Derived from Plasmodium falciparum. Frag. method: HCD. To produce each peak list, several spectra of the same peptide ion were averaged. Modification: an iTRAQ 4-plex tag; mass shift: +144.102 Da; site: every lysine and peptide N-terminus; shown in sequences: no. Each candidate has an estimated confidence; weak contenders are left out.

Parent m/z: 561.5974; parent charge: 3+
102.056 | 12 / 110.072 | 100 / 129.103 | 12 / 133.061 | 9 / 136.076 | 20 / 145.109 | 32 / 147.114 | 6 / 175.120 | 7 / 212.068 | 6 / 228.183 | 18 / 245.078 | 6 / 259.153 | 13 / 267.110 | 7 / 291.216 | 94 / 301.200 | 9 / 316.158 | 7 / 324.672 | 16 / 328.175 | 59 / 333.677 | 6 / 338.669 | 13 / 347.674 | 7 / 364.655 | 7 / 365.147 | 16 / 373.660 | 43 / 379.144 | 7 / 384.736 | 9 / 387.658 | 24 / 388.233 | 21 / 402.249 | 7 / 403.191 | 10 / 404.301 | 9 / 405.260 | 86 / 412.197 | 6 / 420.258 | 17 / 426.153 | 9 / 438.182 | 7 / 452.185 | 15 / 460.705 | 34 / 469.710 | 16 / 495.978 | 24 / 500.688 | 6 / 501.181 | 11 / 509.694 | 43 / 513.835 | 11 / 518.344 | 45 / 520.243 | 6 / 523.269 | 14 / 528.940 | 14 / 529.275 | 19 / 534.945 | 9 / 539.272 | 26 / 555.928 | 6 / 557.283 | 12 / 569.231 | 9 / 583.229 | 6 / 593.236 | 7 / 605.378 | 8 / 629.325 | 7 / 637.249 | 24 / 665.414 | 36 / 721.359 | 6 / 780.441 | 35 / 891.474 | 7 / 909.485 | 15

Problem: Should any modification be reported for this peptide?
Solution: Yes, report phosphorylation on S2.

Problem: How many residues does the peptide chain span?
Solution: It has 11 residues.

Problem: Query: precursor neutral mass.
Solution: Taking the proton mass 1.00728 off the m/z and then multiplying by 3 gives 1681.770 Da.

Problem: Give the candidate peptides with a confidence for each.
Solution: NS[Phospho]PNHEDFLNK
Confidence: very high, 99%

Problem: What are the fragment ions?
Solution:
291.22	y1
405.26	y2
518.34	y3
665.41	y4
780.44	y5
909.49	y6
629.33	y9++
259.15	b1
426.15	b2
637.25	b4
387.66	b5++
509.69	b7++
583.23	b8++
388.23	y2-NH3
891.47	y6-H2O
328.18	b2-H3PO4
539.27	b4-H3PO4
338.67	b5-H3PO4++
379.14	b5-NH3++
403.19	b6-H3PO4++
460.71	b7-H3PO4++
500.69	b7-H2O++
501.18	b7-NH3++
528.94	precursor-H3PO4+++
555.93	precursor-NH3+++
245.08	ED internal
267.11	HE internal
593.24	PNHED internal
102.06	imm E
110.07	imm H
145.11	cleaved tag
529.28	precursor-H3PO4+++ M+1

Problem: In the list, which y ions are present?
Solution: y1, y2, y3, y4, y5, y6 and y9.

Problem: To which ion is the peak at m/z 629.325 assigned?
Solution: Peak m/z 629.325 -> y9++: the last 9 residues (PNHEDFLNK), charge 2+.

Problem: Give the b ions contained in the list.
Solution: b1, b2, b4, b5, b7 and b8.